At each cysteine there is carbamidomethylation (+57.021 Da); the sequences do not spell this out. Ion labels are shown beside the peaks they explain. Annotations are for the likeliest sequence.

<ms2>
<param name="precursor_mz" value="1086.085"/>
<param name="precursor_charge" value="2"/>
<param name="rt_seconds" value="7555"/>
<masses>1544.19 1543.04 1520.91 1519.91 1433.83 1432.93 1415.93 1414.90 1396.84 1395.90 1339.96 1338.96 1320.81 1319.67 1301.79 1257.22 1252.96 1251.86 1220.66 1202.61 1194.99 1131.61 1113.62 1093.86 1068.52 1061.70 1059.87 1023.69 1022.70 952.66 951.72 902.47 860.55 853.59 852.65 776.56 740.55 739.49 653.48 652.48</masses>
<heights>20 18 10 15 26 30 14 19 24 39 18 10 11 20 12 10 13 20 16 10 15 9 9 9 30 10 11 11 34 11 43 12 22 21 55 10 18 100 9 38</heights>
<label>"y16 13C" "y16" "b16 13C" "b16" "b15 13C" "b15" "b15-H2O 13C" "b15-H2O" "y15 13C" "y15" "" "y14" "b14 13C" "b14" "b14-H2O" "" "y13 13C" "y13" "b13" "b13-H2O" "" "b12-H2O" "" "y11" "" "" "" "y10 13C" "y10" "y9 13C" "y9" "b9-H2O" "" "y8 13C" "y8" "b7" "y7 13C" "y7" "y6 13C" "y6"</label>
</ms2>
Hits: {"GELTEVFGSGTAAVISPVGTLR(+10.01)": 0.99}
Modifications: a heavy SILAC label on R22
Molecular formula: C89[13C]6H157N21[15N]4O32
Theoretical neutral mass: 2170.1509 Da
Intensity explained: 85%
Bonds covered: 10 of 21
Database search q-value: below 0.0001
Protein: Probable branched-chain-amino-acid aminotransferase (ilvE, P63512)
Protein positions: 292-313
Taxon: Staphylococcus aureus
Observed mass: 2170.155 Da
Order not shown by the fragments: G1-V6, G10-T11, P17-R22

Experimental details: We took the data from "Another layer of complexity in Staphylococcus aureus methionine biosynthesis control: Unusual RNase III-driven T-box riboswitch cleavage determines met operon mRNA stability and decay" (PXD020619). Material from Staphylococcus aureus subsp. aureus str. Newman was analysed. Proteolysis was carried out with trypsin. Peptide fragmentation: CID. Fragment tolerance: 0.5 m/z.